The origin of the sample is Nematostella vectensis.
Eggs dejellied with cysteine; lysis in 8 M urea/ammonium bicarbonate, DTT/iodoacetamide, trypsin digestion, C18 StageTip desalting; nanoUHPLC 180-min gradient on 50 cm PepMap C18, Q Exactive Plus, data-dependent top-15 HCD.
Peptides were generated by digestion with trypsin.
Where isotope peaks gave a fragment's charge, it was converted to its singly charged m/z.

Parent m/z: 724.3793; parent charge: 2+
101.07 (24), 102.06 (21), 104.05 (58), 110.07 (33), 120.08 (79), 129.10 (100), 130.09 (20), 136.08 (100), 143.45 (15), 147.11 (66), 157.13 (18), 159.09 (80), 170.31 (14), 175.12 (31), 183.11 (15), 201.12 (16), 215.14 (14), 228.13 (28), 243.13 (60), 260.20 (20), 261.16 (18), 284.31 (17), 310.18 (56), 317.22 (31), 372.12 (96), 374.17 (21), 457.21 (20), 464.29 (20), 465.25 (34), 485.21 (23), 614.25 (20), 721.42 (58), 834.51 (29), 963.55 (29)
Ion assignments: [(147.11, "y1+ +K"), (310.18, "y2+ +Y"), (721.42, "y6+"), (834.51, "y7+ +I"), (963.55, "y8+ +E"), (372.12, "b3+ +(-17.03)-QEM"), (485.21, "b4+ +L"), (614.25, "b5+ +E"), (129.10, "y1-H2O+"), (130.09, "y1-NH3+"), (457.21, "a4+"), (215.14, "internal-LE-CO"), (228.13, "internal-VQ"), (243.13, "internal-LE"), (374.17, "internal-EML"), (101.07, "Q immonium"), (102.06, "E immonium"), (104.05, "M immonium"), (136.08, "Y immonium")]
Top hit: (-17.03)-QEMLEIVQAIYK
Assignment confidence: firm
Modified residues: cyclisation to pyroglutamate on the N-terminus
Formula: C66H106N14O20S
Theoretical neutral mass: 1446.7429 Da
Intensity explained: 66%
Bond coverage: 6 of 11
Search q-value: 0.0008
Protein: EF-hand domain-containing protein (NEMVEDRAFT_v1g228321, A7RMB4)
Organism: Nematostella vectensis
Residues whose order the peaks leave open: Q1-M3, V7-I10